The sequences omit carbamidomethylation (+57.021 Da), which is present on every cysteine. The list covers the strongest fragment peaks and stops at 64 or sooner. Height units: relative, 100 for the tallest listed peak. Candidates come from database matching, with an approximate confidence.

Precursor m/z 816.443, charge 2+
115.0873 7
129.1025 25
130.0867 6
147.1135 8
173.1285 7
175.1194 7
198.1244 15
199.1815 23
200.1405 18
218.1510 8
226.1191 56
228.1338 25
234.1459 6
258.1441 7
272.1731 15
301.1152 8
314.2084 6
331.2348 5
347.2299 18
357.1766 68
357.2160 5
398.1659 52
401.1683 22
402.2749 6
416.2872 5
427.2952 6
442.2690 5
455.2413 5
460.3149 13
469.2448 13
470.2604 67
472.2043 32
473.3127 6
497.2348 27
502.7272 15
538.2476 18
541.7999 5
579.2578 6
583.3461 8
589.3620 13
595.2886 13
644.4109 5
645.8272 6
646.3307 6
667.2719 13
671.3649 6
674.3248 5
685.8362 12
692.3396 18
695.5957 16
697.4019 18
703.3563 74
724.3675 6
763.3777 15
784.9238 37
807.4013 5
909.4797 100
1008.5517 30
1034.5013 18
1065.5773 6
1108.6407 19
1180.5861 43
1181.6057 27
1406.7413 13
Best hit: LIPQGDVPDSHAALAK (confidence 0.99)
Modifications: none
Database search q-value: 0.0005
Neutral mass: 1630.871 Da
Order not fixed by the main ion series: P3-Q4, G5-D6, P8-D9, S10-H11
Interpreted peaks: 147.1135 (y1), 218.1510 (y2), 331.2348 (y3), 402.2749 (y4), 473.3127 (y5), 697.4019 (y7), 909.4797 (y9), 455.2413 (y9++), 1008.5517 (y10), 1180.5861 (y12), 703.3563 (y14++), 129.1025 (y1-H2O), 130.0867 (y1-NH3), 200.1405 (y2-H2O), 314.2084 (y3-NH3), 645.8272 (y13-H2O++), 199.1815 (a2), 301.1152 (QGD internal), 398.1659 (PQGD internal), 497.2348 (PQGDV internal), 579.2578 (PDSHAA internal), 646.3307 (y13-H2O++ M+1)

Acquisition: enzyme=trypsin. Instrument used: Q Exactive HF. Fragmentation used: HCD.